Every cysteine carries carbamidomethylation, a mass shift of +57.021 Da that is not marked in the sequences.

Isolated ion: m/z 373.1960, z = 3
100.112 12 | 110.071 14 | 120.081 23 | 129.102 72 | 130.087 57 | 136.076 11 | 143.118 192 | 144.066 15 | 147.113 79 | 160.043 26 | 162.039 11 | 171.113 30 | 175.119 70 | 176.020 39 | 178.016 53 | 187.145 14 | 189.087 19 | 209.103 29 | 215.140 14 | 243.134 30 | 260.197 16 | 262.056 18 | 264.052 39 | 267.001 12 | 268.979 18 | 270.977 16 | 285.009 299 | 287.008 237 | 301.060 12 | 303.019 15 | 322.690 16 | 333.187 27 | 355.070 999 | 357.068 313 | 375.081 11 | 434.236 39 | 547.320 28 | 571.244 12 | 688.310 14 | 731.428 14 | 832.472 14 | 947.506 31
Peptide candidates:
#1 AHFSQLTSAR (prob. 90%)
Modifications: none; Formula: C48H76N16O15; Calculated mass: 1116.5676 Da; Explained intensity: 8%; Bonds covered: 5 of 9; Measured neutral mass: 1116.566 Da; Stretches of unproven order: A1-H2, F3-Q5, S8-A9
Ion assignments: {"y1": 175.119, "y4": 434.236, "b2": 209.103, "y5": 547.320, "y3": 333.187, "imm. F": 120.081, "imm. H": 110.071}

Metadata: Enzyme: trypsin. Instrument of acquisition: Orbitrap Fusion. Where isotope peaks gave a fragment's charge, it was converted to its singly charged m/z.